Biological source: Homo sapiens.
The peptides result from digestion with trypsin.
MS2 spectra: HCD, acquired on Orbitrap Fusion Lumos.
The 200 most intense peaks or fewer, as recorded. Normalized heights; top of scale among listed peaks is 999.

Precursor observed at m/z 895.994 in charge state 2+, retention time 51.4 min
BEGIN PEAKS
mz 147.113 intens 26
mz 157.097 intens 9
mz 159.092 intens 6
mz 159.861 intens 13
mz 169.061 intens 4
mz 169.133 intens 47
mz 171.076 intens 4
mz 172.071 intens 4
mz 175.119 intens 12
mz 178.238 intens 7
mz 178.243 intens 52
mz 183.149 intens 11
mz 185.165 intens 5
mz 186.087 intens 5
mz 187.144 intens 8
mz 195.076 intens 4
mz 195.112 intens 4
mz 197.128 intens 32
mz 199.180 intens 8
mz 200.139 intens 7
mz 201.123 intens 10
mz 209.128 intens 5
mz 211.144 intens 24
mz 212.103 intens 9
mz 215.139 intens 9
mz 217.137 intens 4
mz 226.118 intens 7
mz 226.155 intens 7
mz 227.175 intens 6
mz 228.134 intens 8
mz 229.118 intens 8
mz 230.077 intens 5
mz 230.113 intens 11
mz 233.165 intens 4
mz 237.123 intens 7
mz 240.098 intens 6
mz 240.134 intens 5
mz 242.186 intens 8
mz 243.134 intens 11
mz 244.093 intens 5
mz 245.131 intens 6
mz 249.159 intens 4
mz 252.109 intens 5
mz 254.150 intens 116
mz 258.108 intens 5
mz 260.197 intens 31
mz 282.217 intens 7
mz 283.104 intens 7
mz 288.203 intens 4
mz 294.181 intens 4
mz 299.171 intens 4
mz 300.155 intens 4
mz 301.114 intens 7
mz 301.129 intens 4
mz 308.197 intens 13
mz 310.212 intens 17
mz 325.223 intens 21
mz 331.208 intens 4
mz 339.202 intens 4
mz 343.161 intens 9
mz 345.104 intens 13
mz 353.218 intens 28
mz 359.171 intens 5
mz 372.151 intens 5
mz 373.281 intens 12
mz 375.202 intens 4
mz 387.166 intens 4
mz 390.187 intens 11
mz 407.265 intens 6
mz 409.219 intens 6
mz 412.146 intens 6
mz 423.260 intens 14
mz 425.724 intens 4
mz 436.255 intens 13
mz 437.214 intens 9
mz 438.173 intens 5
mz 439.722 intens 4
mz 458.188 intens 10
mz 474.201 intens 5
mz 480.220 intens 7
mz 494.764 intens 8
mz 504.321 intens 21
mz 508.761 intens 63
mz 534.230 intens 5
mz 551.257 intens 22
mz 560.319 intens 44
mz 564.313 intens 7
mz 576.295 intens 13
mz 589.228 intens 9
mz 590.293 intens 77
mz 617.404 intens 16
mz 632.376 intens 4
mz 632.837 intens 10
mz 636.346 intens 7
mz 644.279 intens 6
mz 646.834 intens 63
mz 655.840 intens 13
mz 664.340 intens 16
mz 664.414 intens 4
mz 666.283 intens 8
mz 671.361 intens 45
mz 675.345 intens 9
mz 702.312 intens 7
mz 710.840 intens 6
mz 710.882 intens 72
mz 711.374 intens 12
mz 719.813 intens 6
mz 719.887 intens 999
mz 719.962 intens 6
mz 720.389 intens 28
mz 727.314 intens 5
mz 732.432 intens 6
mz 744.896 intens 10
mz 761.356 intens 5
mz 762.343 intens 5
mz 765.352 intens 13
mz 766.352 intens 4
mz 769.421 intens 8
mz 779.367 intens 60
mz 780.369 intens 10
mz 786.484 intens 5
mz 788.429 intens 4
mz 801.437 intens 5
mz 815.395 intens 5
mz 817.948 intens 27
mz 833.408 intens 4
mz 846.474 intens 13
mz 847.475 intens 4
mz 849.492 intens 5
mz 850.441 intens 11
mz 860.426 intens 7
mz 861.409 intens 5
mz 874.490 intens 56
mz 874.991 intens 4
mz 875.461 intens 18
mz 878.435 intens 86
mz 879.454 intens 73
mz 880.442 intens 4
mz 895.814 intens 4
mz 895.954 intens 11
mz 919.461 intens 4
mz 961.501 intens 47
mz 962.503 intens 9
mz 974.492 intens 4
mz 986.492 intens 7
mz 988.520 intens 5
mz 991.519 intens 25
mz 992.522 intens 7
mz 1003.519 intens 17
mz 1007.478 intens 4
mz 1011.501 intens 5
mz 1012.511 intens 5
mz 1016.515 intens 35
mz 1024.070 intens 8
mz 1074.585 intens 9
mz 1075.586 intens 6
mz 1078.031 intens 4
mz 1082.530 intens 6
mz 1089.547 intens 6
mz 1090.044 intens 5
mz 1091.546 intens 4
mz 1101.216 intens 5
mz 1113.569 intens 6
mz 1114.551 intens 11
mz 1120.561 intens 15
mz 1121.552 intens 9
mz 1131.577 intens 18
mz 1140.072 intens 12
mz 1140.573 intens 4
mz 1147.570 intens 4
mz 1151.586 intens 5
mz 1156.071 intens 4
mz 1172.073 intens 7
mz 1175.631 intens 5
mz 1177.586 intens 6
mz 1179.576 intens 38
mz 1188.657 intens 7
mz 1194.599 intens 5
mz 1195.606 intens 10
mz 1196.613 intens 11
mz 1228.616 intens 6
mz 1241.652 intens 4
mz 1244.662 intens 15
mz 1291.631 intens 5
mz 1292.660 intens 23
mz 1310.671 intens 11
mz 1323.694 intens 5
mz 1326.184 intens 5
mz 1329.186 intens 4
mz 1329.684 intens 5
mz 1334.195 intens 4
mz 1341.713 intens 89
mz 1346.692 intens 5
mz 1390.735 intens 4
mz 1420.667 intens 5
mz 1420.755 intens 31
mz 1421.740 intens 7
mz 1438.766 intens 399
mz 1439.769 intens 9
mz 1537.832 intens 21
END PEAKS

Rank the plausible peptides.
- (+43.01)-LPVPPLQQSLDHYLK 90%

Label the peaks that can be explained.
147.113 y1; 260.197 y2; 423.260 y3; 560.319 y4; 675.345 y5; 788.429 y6; 875.461 y7; 1003.519 y8; 1131.577 y9; 1244.662 y10; 1341.713 y11; 671.361 y11(2+); 1438.766 y12; 719.887 y12(2+); 1537.832 y13; 769.421 y13(2+); 817.948 y14(2+); 157.097 b1; 254.150 b2; 353.218 b3; 242.186 y2-H2O; 986.492 y8-NH3; 1113.569 y9-H2O; 1114.551 y9-NH3; 1323.694 y11-H2O; 1420.755 y12-H2O; 1421.740 y12-NH3; 710.882 y12-H2O(2+); 711.374 y12-NH3(2+); 226.155 a2; 325.223 a3; 169.133 internal-PV-CO; 183.149 internal-PL-CO; 195.112 internal-PP; 197.128 internal-PV; 201.123 internal-SL; 211.144 internal-PL; 229.118 internal-LD; 294.181 internal-PVP; 301.129 internal-HY; 308.197 internal-PPL; 339.202 internal-PLQ; 407.265 internal-VPPL; 436.255 internal-PPLQ; 504.321 internal-PVPPL; 564.313 internal-PPLQQ; 632.376 internal-PVPPLQ; 720.389 y12(2+) M+1; 1439.769 y12 M+1

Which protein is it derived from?
Carnitine O-acetyltransferase (CRAT, P43155), residues 38 to 52.

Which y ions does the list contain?
y1, y2, y3, y4, y5, y6, y7, y8, y9, y10, y11, y12, y13 and y14.

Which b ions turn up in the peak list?
b1, b2 and b3.